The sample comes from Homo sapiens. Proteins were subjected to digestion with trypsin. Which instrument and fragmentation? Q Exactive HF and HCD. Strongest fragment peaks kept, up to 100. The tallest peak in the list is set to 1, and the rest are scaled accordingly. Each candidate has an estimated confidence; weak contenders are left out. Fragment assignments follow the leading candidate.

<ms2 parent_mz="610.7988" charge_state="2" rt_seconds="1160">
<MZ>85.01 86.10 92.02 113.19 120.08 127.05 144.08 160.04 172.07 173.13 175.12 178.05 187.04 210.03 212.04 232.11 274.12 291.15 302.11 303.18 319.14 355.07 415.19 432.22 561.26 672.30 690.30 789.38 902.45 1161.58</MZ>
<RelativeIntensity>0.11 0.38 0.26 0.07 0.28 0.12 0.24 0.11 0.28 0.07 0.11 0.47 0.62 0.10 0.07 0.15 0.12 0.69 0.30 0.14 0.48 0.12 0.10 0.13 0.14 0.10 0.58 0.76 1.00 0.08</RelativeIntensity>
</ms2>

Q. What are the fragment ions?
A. [(86.10, "L/I immonium"), (120.08, "F immonium"), (144.08, "a1"), (172.07, "b1"), (175.12, "y1"), (291.15, "a2"), (302.11, "b2-NH3"), (303.18, "y2"), (319.14, "b2"), (415.19, "b3-NH3"), (432.22, "b3"), (561.26, "y4"), (672.30, "y5-H2O"), (690.30, "y5"), (789.38, "b6"), (902.45, "y7")]

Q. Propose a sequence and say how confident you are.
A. [Carbamidomethyl]-NFLVEEEQR (85%) or other (15%)

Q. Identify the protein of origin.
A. E3 ubiquitin-protein ligase TRIM21 (TRIM21, P19474), residues 187 to 195.

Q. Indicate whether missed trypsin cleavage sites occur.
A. No site was missed.

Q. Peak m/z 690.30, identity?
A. The ion observed at m/z 690.30 is y5. It represents the last 5 residues (EEEQR), charge 1+.